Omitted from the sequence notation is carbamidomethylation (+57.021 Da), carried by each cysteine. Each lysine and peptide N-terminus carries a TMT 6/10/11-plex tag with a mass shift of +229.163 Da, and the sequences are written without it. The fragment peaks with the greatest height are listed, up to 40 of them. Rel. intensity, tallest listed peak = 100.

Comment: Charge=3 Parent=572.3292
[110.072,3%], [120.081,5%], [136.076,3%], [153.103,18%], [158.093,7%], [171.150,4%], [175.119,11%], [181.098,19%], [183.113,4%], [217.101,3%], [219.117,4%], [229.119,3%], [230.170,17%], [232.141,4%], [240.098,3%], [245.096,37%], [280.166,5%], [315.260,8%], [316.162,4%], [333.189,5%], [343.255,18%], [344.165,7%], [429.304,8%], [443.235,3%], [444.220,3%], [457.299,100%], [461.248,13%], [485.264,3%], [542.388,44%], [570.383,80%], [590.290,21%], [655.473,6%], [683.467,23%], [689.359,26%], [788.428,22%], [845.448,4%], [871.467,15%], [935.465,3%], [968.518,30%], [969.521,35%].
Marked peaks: b2 (457.299); b3 (570.383); a3 (542.388); internal PM[Oxidation] (245.096); y9-CH4SO isotope (969.521); y9-CH4SO (968.518); y6 (689.359); b4 (683.467); y7 (788.428); y5 (590.290); b1 (343.255); intact tag (230.170); y8-CH4SO (871.467); y4 (461.248); y1 (175.119); a2 (429.304); a1 (315.260); internal PM[Oxidation]V (344.165); y1-NH3 (158.093); a4 (655.473); y3 (333.189); y2 (232.141); y3-NH3 (316.162); y4-NH3 (444.220); y4-H2O (443.235); y8 (935.465); internal VE (229.119); internal PM[Oxidation]-CO (217.101)
Assignment: INLIPM[Oxidation]VVEQTGR
Confidence: 99%
Other contenders: n/a
Modified residues: oxidation on M6
Explained intensity: 88%
Observed mass: 1713.966 Da

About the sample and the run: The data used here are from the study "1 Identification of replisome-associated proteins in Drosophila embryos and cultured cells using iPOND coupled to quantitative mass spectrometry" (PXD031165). Source species: Drosophila melanogaster. Conditions of this sample: extract: iPOND streptavidin pull-down of EdU-labelled nascent chromatin; multiplexed conditions: EdU pulse and thymidine chase replicates. The digest was prepared with trypsin. For these spectra the fragmentation method was HCD.